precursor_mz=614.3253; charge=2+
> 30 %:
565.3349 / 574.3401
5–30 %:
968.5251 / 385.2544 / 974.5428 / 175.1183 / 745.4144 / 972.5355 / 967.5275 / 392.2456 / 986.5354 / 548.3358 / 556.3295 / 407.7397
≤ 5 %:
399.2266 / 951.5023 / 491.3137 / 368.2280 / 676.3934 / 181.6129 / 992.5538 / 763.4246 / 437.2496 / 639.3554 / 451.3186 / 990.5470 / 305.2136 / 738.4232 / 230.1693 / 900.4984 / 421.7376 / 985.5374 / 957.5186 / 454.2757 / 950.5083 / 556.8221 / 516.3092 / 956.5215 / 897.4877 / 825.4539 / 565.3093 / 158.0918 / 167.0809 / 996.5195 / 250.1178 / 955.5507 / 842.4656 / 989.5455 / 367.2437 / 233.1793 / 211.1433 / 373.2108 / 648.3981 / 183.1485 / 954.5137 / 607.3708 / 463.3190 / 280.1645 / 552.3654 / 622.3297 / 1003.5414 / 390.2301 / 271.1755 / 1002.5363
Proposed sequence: [TMTpro]-SVGQS[Phospho]PLR
P(correct): 99%
Could also be: none close
Modified residues: a TMTpro tag on the N-terminus and phosphorylation on S5; Calculated mass: 1226.6345 Da; Matched intensity: 52%; Cleavages seen: 6 of 7; Species: Homo sapiens
Peaks accounted for: 175.12 = y1, 385.25 = y3, 392.25 = b1, 491.31 = b2, 548.34 = b3, 676.39 = b4, 158.09 = y1-NH3, 271.18 = y2-NH3, 367.24 = y3-H2O, 368.23 = y3-NH3, 454.28 = y4-H3PO4, 639.36 = y6-H3PO4, 738.42 = y7-H3PO4, 745.41 = b5-H3PO4, 842.47 = b6-H3PO4, 955.55 = b7-H3PO4, 463.32 = a2, 648.40 = a4, 565.33 = precursor-H3PO4^2, 183.15 = PL-CO internal, 211.14 = PL internal, 305.21 = intact tag

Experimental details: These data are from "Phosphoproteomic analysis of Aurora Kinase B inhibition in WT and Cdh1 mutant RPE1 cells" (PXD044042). Sample origin: Homo sapiens. Conditions of this sample: strain: RPE1; material: cells; tmt mix: wild type and Cdh1 mutant, barasertib and untreated. The digest was prepared with trypsin. Spectra were recorded on Orbitrap Eclipse using HCD fragmentation.